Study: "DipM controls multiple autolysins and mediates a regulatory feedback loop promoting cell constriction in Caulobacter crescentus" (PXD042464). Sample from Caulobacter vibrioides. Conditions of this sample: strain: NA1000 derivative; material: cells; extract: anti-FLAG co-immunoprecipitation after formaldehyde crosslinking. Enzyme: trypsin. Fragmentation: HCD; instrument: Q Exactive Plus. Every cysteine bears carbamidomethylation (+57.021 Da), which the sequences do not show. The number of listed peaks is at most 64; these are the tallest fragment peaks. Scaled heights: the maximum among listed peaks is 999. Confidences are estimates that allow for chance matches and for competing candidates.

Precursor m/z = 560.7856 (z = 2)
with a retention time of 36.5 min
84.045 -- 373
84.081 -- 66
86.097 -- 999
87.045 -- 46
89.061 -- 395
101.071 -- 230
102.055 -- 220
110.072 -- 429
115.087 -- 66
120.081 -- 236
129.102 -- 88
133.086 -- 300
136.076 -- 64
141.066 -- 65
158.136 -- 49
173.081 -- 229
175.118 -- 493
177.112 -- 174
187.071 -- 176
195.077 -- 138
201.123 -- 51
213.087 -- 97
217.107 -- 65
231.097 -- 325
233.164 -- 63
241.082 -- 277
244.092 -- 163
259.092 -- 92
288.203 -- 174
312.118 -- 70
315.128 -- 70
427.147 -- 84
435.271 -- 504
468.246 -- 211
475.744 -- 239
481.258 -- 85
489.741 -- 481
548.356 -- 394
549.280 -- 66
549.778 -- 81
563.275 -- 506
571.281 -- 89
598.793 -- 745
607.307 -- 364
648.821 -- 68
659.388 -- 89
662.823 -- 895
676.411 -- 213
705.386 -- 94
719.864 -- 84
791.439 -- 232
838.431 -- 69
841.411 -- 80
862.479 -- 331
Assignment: EEADQIFLR
Probability correct: 0.99
PTMs: none
Monoisotopic mass: 1119.5560 Da
Precursor error: +0.5 ppm
Matched intensity: 44%
Cleavages seen: 7 of 8
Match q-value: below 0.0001
Taxon: Caulobacter vibrioides
Observed mass: 1119.557 Da
Residues whose order the peaks leave open: none
Ions assigned:
84.045 -- 373 <E-H2O immonium>
84.081 -- 66 <none>
86.097 -- 999 <L/I immonium>
87.045 -- 46 <none>
89.061 -- 395 <none>
101.071 -- 230 <Q immonium>
102.055 -- 220 <a1+>
110.072 -- 429 <none>
115.087 -- 66 <none>
120.081 -- 236 <F immonium>
129.102 -- 88 <none>
133.086 -- 300 <none>
136.076 -- 64 <none>
141.066 -- 65 <none>
158.136 -- 49 <none>
173.081 -- 229 <none>
175.118 -- 493 <y1+>
177.112 -- 174 <none>
187.071 -- 176 <none>
195.077 -- 138 <none>
201.123 -- 51 <none>
213.087 -- 97 <none>
217.107 -- 65 <none>
231.097 -- 325 <a2+>
233.164 -- 63 <none>
241.082 -- 277 <b2-H2O+>
244.092 -- 163 <none>
259.092 -- 92 <b2+>
288.203 -- 174 <y2+>
312.118 -- 70 <b3-H2O+>
315.128 -- 70 <ADQ internal>
427.147 -- 84 <b4-H2O+>
435.271 -- 504 <y3+>
468.246 -- 211 <none>
475.744 -- 239 <none>
481.258 -- 85 <none>
489.741 -- 481 <none>
548.356 -- 394 <y4+>
549.280 -- 66 <none>
549.778 -- 81 <none>
563.275 -- 506 <none>
571.281 -- 89 <none>
598.793 -- 745 <none>
607.307 -- 364 <none>
648.821 -- 68 <none>
659.388 -- 89 <y5-NH3+>
662.823 -- 895 <none>
676.411 -- 213 <y5+>
705.386 -- 94 <none>
719.864 -- 84 <none>
791.439 -- 232 <y6+>
838.431 -- 69 <none>
841.411 -- 80 <none>
862.479 -- 331 <y7+>